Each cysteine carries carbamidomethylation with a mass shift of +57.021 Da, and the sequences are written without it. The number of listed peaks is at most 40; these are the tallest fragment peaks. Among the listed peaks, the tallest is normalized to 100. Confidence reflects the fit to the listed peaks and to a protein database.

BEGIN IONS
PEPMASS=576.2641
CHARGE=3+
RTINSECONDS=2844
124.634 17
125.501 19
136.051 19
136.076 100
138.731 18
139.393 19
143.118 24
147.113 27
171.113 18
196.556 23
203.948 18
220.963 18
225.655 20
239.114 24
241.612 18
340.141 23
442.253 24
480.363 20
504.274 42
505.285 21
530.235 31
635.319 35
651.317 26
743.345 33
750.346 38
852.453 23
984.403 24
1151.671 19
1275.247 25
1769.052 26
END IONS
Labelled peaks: 147.11 y1+ +K; 504.27 y5+; 635.32 y6+ +M; 750.35 y7+ +D; 239.11 b2+ +HT; 530.24 b4+ +YQ; 743.35 b6+ +VN; 136.08 Y immonium
Hits:
1) HTYQVNYADMTANAK | very strong, 99%
PTMs: none | Molecular formula: C74H111N21O25S | Precursor mass error: -4.4 ppm | Intensity explained: 42% | Bond coverage: 7 of 14

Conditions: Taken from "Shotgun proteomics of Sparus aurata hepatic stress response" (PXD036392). Species of origin: Sparus aurata. Sample conditions: material: liver; trial: overcrowding; time: 54 days. Proteolysis: trypsin. Analysis was carried out on Q Exactive.